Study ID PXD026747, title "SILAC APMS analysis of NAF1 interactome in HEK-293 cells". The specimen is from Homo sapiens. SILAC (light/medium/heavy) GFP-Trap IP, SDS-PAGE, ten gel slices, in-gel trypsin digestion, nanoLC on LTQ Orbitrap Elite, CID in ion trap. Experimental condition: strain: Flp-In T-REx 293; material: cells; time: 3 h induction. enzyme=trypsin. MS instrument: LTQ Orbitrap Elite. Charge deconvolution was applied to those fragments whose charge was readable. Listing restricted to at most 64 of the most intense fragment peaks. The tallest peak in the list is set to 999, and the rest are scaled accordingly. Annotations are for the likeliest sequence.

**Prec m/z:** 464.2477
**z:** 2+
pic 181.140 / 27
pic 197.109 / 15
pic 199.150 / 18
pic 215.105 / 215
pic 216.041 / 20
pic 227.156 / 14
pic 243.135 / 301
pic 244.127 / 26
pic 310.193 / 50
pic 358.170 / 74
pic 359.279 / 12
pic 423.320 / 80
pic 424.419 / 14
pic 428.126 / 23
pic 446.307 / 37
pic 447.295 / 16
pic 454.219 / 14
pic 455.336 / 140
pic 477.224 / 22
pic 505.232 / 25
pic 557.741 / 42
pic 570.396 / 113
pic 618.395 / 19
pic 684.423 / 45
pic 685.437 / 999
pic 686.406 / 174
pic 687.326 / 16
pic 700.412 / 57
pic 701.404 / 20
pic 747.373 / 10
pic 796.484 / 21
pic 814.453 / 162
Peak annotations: {"y(1) +R[Label:13C(6)]": 181.140, "y(2) +E": 310.193, "b(2) +IE": 243.135, "b(3) +D": 358.170, "b(4) +F": 505.232, "b(6) +LE": 747.373}
Top hit: IEDFLER[Label:13C(6)]
Confidence: very strong, 99%
Not ruled out: -
Molecular formula: C35[13C]6H64N10O14; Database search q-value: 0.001; Protein match: Small ribosomal subunit protein uS4 (RPS9, P46781); Organism: Homo sapiens